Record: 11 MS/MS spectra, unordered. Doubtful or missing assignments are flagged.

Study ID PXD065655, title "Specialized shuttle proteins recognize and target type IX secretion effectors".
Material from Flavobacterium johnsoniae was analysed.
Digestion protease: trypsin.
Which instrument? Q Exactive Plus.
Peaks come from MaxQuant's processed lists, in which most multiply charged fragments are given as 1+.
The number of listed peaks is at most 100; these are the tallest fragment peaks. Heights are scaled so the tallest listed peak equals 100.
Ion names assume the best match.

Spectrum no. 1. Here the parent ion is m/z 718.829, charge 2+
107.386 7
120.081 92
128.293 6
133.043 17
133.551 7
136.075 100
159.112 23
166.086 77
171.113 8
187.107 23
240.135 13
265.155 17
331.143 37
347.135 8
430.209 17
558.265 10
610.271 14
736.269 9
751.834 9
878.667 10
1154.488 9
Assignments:
166.086 y1 +F
265.155 y2 +V
171.113 b2 +LG
331.143 b3 +C[Carbamidomethyl]
430.209 b4 +V
558.265 b6 +GA
1154.488 b12-H2O
159.112 internal SV-CO
187.107 internal SV
120.081 F immonium
133.043 C(cam) immonium
136.075 Y immonium
Peptide candidates: {"LGC[Carbamidomethyl]VGASYGGYSVF": "90%"}
PTMs: carbamidomethylation on C3
Explained intensity: 84%
Measured neutral mass: 1435.643 Da

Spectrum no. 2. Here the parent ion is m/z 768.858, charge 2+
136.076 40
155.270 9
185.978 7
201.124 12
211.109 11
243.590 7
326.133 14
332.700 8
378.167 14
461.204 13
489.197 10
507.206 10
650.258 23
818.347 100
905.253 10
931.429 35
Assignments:
650.258 y6
818.347 y8 +PA
931.429 y9 +I
507.206 b4
211.109 b2-H2O
326.133 b3-H2O
489.197 b4-H2O
201.124 a2
378.167 internal VDY
136.076 Y immonium
Peptide candidates: {"EVDYVIPAN[Deamidated]DDASK": "80%", "other": "20%"}
Measured neutral mass: 1535.701 Da

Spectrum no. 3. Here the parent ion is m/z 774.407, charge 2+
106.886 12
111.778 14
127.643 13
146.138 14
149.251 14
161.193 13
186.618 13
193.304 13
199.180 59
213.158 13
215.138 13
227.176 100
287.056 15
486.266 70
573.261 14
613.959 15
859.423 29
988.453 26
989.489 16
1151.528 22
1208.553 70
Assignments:
486.266 y4
859.423 y8
1151.528 y10 +YE
1208.553 y11 +G
227.176 b2 +IL
199.180 a2
Peptide candidates: {"ILIGYEGSQTPNQK": "90%"}
PTMs: none
Explained intensity: 62%
Measured neutral mass: 1546.799 Da

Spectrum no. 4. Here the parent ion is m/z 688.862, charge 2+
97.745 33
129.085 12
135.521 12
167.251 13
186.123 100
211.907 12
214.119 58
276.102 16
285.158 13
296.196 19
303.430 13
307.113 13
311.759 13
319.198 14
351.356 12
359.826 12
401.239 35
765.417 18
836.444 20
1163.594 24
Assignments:
319.198 y3 +ATK
765.417 y7
836.444 y8 +A
1163.594 y12
214.119 b2 +NV
285.158 b3 +A
186.123 a2
Peptide candidates: {"NVAGAQAN[Deamidated]FALATK": "85%", "other": "15%"}
PTMs: deamidation on N8
Explained intensity: 54%
Measured neutral mass: 1375.709 Da

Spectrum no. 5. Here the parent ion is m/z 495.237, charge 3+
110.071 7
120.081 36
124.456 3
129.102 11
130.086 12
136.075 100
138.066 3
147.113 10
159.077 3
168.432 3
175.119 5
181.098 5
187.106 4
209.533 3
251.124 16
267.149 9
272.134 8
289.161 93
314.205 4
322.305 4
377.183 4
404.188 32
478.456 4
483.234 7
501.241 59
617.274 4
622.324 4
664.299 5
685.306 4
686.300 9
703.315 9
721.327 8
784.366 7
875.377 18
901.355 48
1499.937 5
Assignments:
175.119 y1 +R
289.161 y2 +N
404.188 y3 +N[Deamidated]
501.241 y4 +P
251.124 y4^2
664.299 y5 +Y
721.327 b6
272.134 y2-NH3
617.274 b5-NH3
703.315 b6-H2O
187.106 internal SV
120.081 F immonium
136.075 Y immonium
Peptide candidates: {"QPFFNSVYPN[Deamidated]NR": "99%"}
PTMs: deamidation on N10
Explained intensity: 67%
Measured neutral mass: 1482.689 Da

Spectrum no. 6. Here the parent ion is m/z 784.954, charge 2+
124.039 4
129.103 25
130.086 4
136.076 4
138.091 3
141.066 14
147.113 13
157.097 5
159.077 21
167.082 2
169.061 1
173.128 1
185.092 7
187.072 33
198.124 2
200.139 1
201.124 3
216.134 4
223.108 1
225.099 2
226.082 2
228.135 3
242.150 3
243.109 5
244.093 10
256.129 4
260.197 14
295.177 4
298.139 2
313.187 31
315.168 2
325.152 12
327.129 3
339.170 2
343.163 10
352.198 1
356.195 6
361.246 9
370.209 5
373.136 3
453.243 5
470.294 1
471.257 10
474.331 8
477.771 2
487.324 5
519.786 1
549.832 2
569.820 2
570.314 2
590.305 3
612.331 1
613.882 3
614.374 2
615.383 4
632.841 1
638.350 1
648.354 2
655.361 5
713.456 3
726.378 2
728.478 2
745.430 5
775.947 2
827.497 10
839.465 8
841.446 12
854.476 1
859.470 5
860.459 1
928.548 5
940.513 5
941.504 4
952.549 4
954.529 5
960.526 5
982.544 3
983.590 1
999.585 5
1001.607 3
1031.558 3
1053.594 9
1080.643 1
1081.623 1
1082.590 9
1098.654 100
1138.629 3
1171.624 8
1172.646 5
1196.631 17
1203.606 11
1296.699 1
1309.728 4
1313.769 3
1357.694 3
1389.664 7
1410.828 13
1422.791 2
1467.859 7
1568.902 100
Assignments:
147.113 y1 +K
260.197 y2 +I
487.324 y4 +NI
615.383 y5 +Q
728.478 y6 +I
1001.607 y9 +SSV
1098.654 y10 +P
549.832 y10^2
613.882 y11^2 +K
1313.769 y12 +S
1410.828 y13 +P
1467.859 y14 +G
159.077 b2 +TG
256.129 b3 +P
343.163 b4 +S
471.257 b5 +K
841.446 b9
954.529 b10 +I
477.771 b10^2
1082.590 b11 +Q
1196.631 b12 +N
1309.728 b13 +I
655.361 b13^2
1422.791 b14 +I
129.103 y1-H2O
130.086 y1-NH3
470.294 y4-NH3
983.590 y9-H2O
1080.643 y10-H2O
1081.623 y10-NH3
141.066 b2-H2O
325.152 b4-H2O
453.243 b5-H2O
590.305 b12-NH3^2
228.135 a3
315.168 a4
775.947 parent-H2O^2
1568.902 parent
157.097 internal PS-CO
167.082 internal PS-H2O
185.092 internal PS
198.124 internal SK-H2O
216.134 internal SK
242.150 internal IQ
243.109 internal QN
295.177 internal PSK-H2O
313.187 internal PSK
356.195 internal IQN
370.209 internal GPSK
Peptide candidates: {"TGPSKPSSVIQNIIK": "99%"}
PTMs: none
Explained intensity: 70%
Measured neutral mass: 1567.893 Da

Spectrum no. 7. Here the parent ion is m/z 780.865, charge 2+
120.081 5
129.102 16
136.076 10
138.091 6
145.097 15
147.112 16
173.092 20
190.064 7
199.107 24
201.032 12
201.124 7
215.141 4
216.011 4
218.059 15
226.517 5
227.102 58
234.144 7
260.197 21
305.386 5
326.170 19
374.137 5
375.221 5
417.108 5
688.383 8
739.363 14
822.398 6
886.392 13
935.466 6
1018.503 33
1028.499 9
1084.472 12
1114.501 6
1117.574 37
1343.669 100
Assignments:
147.112 y1 +K
260.197 y2 +L
375.221 y3 +D
688.383 y6 +ALE
1018.503 y9 +S[Formyl]SQ
1117.574 y10 +V
1343.669 y12 +PE
218.059 b2 +GC[Carbamidomethyl]
129.102 y1-H2O
190.064 a2
199.107 internal PE-CO
227.102 internal PE
326.170 internal PEV
Peptide candidates: {"GC[Carbamidomethyl]PEVS[Formyl]SQALEDLK": "45%", "GC[Carbamidomethyl]PEVSS[Formyl]QALEDLK": "45%"}
Localization is not certain.
Measured neutral mass: 1559.715 Da

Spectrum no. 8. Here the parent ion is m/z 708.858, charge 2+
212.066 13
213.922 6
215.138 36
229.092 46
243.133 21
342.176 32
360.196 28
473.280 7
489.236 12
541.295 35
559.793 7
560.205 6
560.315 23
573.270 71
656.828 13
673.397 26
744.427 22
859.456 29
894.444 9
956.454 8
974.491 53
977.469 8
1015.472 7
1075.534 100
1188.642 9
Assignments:
360.196 y3 +GQR
473.280 y4 +I
560.315 y5 +S
673.397 y6 +I
744.427 y7 +A
859.456 y8 +N[Deamidated]
974.491 y9 +D
1075.534 y10 +T
229.092 b2 +NN
342.176 b3 +L
212.066 b2-NH3
215.138 internal LT
Peptide candidates: {"NNLTDN[Deamidated]AISIGQR": "99%"}
PTMs: deamidation on N6
Explained intensity: 66%
Measured neutral mass: 1415.701 Da

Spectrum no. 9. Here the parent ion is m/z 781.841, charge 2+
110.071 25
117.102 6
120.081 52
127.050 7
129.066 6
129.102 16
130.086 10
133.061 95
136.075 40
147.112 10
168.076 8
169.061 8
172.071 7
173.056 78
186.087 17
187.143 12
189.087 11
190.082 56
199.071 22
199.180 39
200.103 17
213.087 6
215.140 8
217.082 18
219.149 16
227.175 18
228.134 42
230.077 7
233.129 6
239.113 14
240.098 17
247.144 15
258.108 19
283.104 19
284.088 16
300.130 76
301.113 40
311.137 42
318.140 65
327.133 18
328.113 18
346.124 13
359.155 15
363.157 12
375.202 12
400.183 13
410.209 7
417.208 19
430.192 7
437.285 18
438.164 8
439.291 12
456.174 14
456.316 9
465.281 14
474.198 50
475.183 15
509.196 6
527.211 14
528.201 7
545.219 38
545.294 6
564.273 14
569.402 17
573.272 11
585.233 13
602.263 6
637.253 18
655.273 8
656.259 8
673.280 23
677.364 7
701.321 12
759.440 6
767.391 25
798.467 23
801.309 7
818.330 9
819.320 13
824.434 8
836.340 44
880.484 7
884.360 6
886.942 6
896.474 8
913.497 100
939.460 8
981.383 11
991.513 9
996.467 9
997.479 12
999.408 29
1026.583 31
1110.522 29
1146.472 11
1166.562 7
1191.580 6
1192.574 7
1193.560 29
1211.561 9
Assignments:
133.061 y1 +N
190.082 y2 +G
318.140 y3 +Q
417.208 y4 +V
564.273 y5 +F
217.082 b2 +DT
346.124 b3 +E
545.219 b5 +QA
673.280 b6 +Q
836.340 b7 +Y
999.408 b8 +Y
1146.472 b9 +F
172.071 y2-H2O
173.056 y2-NH3
300.130 y3-H2O
301.113 y3-NH3
400.183 y4-NH3
199.071 b2-H2O
328.113 b3-H2O
456.174 b4-H2O
527.211 b5-H2O
655.273 b6-H2O
818.330 b7-H2O
819.320 b7-NH3
189.087 a2
186.087 internal QG
200.103 internal QA
219.149 internal FV-CO
228.134 internal VQ
240.098 internal EQ-H2O
247.144 internal FV
258.108 internal EQ
311.137 internal YF
327.133 internal YY
359.155 internal TEQ
375.202 internal FVQ
410.209 internal YFV
430.192 internal TEQA
474.198 internal YYF
573.272 internal YYFV
602.263 internal QYYF
120.081 F immonium
136.075 Y immonium
Peptide candidates: {"DTEQAQYYFVQGN": "99%"}
PTMs: none
Explained intensity: 59%
Measured neutral mass: 1561.667 Da

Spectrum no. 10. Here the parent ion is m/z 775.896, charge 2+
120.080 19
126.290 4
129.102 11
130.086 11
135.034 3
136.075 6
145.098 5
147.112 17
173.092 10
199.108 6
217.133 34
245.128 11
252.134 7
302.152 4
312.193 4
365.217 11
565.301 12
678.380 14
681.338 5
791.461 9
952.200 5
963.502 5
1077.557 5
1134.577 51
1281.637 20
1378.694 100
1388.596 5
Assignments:
147.112 y1 +K
365.217 y3 +FA
565.301 y5 +AE
678.380 y6 +L
791.461 y7 +L
963.502 y8 +D[Carbamidomethyl]
1077.557 y9 +N
1134.577 y10 +G
1281.637 y11 +F
1378.694 y12 +P
173.092 b2 +AT
129.102 y1-H2O
130.086 y1-NH3
681.338 y12-NH3^2
252.134 b3-H2O
145.098 a2
199.108 internal TP
217.133 internal PF-CO
245.128 internal PF
120.080 F immonium
Peptide candidates: {"ATPFGND[Carbamidomethyl]LLAEFAK": "90%"}
PTMs: carbamidomethylation on D7
Explained intensity: 92%
Measured neutral mass: 1549.777 Da

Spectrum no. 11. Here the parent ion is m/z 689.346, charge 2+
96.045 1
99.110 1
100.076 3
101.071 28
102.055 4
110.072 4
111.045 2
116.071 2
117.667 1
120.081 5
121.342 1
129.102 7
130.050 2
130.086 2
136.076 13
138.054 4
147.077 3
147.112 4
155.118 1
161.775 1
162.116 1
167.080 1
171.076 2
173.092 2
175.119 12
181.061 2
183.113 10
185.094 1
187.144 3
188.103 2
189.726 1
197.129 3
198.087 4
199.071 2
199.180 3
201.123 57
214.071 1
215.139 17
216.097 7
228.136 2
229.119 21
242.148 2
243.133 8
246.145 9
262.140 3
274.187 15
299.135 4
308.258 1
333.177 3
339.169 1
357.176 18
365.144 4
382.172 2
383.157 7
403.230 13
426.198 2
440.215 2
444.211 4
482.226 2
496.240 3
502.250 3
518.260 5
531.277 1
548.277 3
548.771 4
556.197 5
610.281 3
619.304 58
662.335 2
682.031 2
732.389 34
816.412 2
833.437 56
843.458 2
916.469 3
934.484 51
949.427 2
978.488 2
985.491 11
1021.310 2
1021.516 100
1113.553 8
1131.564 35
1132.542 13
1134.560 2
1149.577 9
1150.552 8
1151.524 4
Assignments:
175.119 y1 +R
274.187 y2 +V
403.230 y3 +E
518.260 y4 +D
619.304 y5 +T
732.389 y6 +I
833.437 y7 +T
934.484 y8 +T
1021.516 y9 +S
1149.577 y10 +Q
229.119 b2 +N[Deamidated]L
357.176 b3 +Q
444.211 b4 +S
816.412 y7-NH3
916.469 y8-H2O
1131.564 y10-H2O
1132.542 y10-NH3
339.169 b3-H2O
426.198 b4-H2O
201.123 a2
187.144 internal TI-CO
188.103 internal QS-CO
197.129 internal TI-H2O
198.087 internal QS-H2O
215.139 internal TI
216.097 internal QS
242.148 internal LQ
101.071 Q immonium
102.055 E immonium
Peptide candidates: {"N[Deamidated]LQSTTITDEVR": "98%"}
PTMs: deamidation on N1
Explained intensity: 75%
Measured neutral mass: 1376.677 Da